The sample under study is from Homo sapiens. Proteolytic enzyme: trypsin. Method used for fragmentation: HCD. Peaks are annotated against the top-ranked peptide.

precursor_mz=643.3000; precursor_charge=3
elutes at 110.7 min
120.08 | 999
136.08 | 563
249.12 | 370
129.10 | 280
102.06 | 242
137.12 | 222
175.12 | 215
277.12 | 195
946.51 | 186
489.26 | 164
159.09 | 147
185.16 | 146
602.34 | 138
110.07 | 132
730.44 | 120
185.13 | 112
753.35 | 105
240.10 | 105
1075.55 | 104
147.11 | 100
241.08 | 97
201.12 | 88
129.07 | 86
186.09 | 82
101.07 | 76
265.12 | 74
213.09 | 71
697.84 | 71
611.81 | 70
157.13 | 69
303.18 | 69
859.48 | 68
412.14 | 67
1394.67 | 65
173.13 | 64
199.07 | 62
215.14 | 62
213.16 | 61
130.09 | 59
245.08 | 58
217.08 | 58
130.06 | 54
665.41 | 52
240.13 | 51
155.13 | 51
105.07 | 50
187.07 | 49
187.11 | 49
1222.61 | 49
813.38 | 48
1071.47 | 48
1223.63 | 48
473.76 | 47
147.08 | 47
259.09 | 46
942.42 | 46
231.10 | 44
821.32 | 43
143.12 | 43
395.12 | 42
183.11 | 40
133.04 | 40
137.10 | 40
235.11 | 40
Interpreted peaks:
y1: 175.12
y2: 303.18
y3: 489.26
y4: 602.34
y5: 730.44
y6: 859.48
y7: 946.51
y7++: 473.76
y8: 1075.55
y9: 1222.61
y9++: 611.81
y11: 1394.67
y11++: 697.84
b2: 277.12
y12-NH3++: 753.35
a2: 249.12
internal-ES-H2O: 199.07
internal-ES: 217.08
internal-EE-CO: 231.10
internal-EE-H2O: 241.08
internal-EE: 259.09
immonium Q: 101.07
immonium E: 102.06
immonium F: 120.08
immonium W: 159.09
Suggested sequence: FEEQGDFESEKLWQR
Assignment confidence: 99%
Modified residues: none; Molecular formula: C86H122N22O29; Calculated mass: 1926.8748 Da; Precursor mass error: +1.7 ppm; Share of listed intensity explained: 53%; Cleavages seen: 11 of 14; From protein: Oxysterol-binding protein-related protein 8 (OSBPL8, Q9BZF1); Residues: 675-689; Protein's organism: Homo sapiens